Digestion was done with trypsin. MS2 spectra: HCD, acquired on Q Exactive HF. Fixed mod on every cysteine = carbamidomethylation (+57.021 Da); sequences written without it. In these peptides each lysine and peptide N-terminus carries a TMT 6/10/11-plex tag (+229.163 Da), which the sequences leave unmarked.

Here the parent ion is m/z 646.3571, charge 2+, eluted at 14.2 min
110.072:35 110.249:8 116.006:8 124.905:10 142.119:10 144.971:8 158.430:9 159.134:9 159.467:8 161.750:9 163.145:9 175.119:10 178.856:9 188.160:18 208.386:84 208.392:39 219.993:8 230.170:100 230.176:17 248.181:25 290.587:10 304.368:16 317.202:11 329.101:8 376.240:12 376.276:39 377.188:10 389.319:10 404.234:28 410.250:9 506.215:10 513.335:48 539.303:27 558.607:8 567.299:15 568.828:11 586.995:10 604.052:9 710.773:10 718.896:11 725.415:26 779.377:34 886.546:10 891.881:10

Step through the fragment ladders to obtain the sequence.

The precursor, m/z 646.3571 with charge state 2+, has neutral mass 1290.700 Da.

The y series goes from the C-terminus, and its starting value is water plus a proton (19.018):
y1 376.276: +357.258 = K(+229.16)
y2 513.335: +137.059 = H
y4 725.415: +212.080 = a gap consistent with D + P
Step from the last y ion to MH+: 566.29 = a stretch that the mass alone does not identify

From the N-terminus, the b series, with one proton (1.007) as its origin:
b1 317.202: +316.195 = S with the terminal +229.16
b2 404.234: +87.032 = S
b3 567.299: +163.065 = Y
b5 779.377: +212.078 = a gap consistent with D + P
Final b -> MH+ less water: 494.32 = a gap consistent with H + K(+229.16)

From these steps alone: SSY[212.078]HK.

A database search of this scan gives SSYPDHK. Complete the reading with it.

- PD: calculated 212.080, observed 212.078
Its calculated mass is 1290.697 Da, and the precursor gives 1290.700.

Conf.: probable, 95%
Explained peaks: 110.072 -> imm H; 230.170 -> cleaved tag; 317.202 -> b1; 376.240 -> a2; 376.276 -> y1; 404.234 -> b2; 513.335 -> y2; 539.303 -> a3; 567.299 -> b3; 725.415 -> y4; 779.377 -> b5